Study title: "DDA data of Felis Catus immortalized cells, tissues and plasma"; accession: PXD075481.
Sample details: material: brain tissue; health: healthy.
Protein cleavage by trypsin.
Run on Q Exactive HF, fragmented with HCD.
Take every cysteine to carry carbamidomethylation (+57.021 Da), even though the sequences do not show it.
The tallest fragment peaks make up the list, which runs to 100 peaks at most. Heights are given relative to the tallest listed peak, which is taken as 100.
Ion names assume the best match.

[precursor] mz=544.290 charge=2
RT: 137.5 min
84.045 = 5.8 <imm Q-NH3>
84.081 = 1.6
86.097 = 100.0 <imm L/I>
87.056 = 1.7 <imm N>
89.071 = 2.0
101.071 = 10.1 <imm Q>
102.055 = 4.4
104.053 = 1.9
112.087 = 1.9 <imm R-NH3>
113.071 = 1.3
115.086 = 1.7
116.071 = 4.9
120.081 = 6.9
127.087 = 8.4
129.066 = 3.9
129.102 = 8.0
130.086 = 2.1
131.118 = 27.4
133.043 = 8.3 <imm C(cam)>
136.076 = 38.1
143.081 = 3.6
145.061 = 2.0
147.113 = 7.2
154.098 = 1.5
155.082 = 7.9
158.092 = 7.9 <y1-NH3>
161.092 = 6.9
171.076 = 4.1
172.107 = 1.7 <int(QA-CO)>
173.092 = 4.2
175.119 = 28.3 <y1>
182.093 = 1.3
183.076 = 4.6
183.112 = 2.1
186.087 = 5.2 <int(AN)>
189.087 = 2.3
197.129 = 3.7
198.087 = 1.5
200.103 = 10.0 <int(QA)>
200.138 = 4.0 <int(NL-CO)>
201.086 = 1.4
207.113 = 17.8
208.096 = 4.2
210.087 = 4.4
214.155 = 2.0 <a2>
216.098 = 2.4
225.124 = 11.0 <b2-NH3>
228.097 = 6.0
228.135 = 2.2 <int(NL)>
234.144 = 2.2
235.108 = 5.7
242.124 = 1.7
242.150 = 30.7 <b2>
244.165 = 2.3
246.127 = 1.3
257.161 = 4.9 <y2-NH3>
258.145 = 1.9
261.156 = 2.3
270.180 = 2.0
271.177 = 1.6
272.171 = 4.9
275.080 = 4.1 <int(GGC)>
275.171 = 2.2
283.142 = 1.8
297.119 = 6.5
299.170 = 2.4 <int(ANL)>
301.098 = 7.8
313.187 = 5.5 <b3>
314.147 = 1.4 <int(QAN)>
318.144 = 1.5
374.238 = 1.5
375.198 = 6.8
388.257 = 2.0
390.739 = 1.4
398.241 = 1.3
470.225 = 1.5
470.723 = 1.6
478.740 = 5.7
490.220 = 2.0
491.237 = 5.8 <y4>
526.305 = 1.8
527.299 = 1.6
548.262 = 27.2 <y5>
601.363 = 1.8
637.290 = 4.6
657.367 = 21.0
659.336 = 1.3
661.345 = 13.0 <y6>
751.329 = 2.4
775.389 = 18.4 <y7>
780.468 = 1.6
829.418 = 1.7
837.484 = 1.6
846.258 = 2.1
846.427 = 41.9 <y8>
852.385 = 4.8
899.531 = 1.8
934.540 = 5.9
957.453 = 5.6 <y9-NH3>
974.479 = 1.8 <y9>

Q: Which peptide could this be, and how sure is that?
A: IQANLGGCVR [0.99]

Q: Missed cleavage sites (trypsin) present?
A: No site was missed.

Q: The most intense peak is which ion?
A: The signal at m/z 86.097 is annotated imm L/I: the immonium ion of leucine or isoleucine.

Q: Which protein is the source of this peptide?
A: Long-chain-fatty-acid--CoA ligase (ACSL6, A0ABI7Y7L0), residues 445 to 454.

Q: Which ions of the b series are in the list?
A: b2 and b3.